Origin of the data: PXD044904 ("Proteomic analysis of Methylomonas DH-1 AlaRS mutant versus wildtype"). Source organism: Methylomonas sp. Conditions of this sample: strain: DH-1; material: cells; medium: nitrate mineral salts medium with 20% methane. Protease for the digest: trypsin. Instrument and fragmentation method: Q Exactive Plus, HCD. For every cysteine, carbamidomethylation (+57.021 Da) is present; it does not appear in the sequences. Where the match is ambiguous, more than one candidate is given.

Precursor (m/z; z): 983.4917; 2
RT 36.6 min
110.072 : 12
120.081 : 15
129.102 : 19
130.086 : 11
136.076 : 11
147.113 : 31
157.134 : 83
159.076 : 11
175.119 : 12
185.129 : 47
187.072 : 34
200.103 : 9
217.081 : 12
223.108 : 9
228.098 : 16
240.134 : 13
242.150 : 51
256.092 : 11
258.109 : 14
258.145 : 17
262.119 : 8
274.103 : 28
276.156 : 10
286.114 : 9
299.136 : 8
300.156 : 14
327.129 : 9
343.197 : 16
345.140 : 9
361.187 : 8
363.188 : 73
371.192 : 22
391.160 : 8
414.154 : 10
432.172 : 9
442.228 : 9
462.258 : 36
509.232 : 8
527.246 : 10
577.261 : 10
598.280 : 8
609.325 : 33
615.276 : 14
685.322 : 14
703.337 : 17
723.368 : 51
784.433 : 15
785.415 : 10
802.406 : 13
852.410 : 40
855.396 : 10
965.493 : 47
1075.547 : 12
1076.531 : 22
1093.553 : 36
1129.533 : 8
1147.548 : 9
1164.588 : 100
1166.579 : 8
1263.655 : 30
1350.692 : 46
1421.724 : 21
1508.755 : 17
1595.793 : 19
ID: AIGESSASVAQLENFVSEK (very strong)
Formula: C84H136N22O32; Calculated monoisotopic mass: 1964.9691 Da; Precursor mass error: -0.1 ppm; Bonds covered: 17 of 18; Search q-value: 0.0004; Neutral mass: 1964.969 Da
Peak labels: y1 147.113 | y2 276.156 | y3 363.188 | y4 462.258 | y5 609.325 | y6 723.368 | y7 852.410 | y8 965.493 | y9 1093.553 | y10 1164.588 | y11 1263.655 | y12 1350.692 | y13 1421.724 | y14 1508.755 | y15 1595.793 | b2 185.129 | b3 242.150 | b4 371.192 | y1-H2O 129.102 | y1-NH3 130.086 | y2-H2O 258.145 | y9-H2O 1075.547 | y9-NH3 1076.531 | b6-H2O 527.246 | b7-H2O 598.280 | b8-H2O 685.322 | a2 157.134 | a4 343.197 | SA internal 159.076 | GE internal 187.072 | AQ internal 200.103 | ES internal 217.081 | GES-H2O internal 256.092 | NF internal 262.119 | GES internal 274.103 | IGE internal 300.156 | NFV internal 361.187 | ENF internal 391.160 | AQLE internal 442.228 | imm(F) 120.081